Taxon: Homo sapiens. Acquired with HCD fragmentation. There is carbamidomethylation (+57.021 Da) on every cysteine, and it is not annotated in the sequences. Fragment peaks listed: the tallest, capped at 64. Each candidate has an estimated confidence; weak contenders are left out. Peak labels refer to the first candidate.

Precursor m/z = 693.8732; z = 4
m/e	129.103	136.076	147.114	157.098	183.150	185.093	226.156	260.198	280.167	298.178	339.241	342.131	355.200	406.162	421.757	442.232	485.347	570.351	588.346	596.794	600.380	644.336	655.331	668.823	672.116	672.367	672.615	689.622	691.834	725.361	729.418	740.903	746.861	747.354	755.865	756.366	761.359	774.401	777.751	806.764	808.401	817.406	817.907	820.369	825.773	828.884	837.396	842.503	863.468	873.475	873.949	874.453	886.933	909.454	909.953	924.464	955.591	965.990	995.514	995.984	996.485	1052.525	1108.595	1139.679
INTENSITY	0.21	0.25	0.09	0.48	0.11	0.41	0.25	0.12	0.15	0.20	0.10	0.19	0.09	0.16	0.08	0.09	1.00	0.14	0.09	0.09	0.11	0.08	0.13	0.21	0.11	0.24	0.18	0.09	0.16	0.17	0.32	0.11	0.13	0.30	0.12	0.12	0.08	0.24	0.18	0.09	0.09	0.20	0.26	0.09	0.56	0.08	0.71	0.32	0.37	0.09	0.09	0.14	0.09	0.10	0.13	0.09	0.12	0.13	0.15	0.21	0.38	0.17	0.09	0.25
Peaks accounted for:
ion	m/z
y_1+ +K	147.114
y_2+ +I	260.198
y_4+ +PK	485.347
y_5+ +D	600.380
y_6+ +E	729.418
y_7+ +L	842.503
y_7++	421.757
y_8+ +L	955.591
y_10+ +PS	1139.679
y_13++ +PED	740.903
y_20+++	777.751
y_21+++ +S	806.764
y_22+++ +G	825.773
y_23+++ +L	863.468
y_24++++ +P	672.116
b_2+ +SP	185.093
b_3+ +L	298.178
b_4+ +G	355.200
b_5+ +S	442.232
b_15++	817.406
b_17++ +PS	909.454
b_18++ +L	965.990
b_18+++	644.336
y_1-H2O+	129.103
y_19-H2O++	1108.595
b_3-H2O+	280.167
b_15-H2O++	808.401
a_2+	157.098
prec-NH3++++	689.622
int. KP	226.156
int. PKI	339.241
int. PED	342.131
int. PSLLED	655.331
y_24++++ isotope	672.367
y_24++++ 2nd isotope	672.615
b_15++ isotope	817.907
b_17++ isotope	909.953
Match: SPLGSPDRPWAKPEDPSLLEDPKIK, probability 0.99
Mods: none
Error: +5.2 ppm
Measured neutral mass: 2771.464 Da
Order not fixed by the main ion series: P6-K12, P13-D15, P16-S17, P22-K23